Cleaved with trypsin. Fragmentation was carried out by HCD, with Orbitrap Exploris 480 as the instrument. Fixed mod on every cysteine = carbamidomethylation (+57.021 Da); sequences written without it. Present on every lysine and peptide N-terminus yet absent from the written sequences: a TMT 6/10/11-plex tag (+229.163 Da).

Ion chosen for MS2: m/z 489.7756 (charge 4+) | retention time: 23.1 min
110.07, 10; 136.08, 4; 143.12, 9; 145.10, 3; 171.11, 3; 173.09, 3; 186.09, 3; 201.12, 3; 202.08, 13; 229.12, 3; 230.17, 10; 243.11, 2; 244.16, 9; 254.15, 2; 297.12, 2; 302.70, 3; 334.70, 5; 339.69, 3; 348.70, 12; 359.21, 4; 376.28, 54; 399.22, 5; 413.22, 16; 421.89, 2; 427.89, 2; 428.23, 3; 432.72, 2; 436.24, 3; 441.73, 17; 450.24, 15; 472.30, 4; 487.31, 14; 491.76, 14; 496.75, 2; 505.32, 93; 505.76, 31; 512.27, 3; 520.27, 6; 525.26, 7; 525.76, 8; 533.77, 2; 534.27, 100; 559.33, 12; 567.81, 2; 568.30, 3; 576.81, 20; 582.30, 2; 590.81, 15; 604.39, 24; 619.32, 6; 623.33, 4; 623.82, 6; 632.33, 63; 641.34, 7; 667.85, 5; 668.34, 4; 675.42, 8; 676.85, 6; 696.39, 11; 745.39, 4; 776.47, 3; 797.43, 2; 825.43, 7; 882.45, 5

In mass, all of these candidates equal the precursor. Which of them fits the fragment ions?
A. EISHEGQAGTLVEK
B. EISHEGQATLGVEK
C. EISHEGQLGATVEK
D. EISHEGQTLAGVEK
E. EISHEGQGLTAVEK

E fits best. Looking at matched b and y ions, we get 15 for A, 15 for B, 17 for C, 15 for D and 20 for E.

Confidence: 99%
Fragment annotation: {"110.07": "immonium H", "143.12": "internal GL-CO", "145.10": "internal TA-CO", "171.11": "internal GL", "173.09": "internal TA", "186.09": "internal GQ", "201.12": "internal IS", "229.12": "internal VE", "230.17": "tag ion", "243.11": "internal GQG", "244.16": "y2-H2O++", "302.70": "y3++", "339.69": "b4-H2O++", "348.70": "b4++", "359.21": "b1", "376.28": "y1", "413.22": "b5++", "432.72": "b6-H2O++", "441.73": "b6++", "472.30": "b2", "487.31": "y2-H2O", "496.75": "b7-H2O++", "505.32": "y2", "505.76": "b7++", "525.26": "b8-H2O++", "525.76": "b8-NH3++", "534.27": "b8++", "559.33": "b3", "582.30": "b9-NH3++", "590.81": "b9++", "604.39": "y3", "632.33": "b10-H2O++", "641.34": "b10++", "667.85": "b11-H2O++", "668.34": "b11-NH3++", "675.42": "y4", "676.85": "b11++", "696.39": "b4", "776.47": "y5", "797.43": "a5", "825.43": "b5", "882.45": "b6"}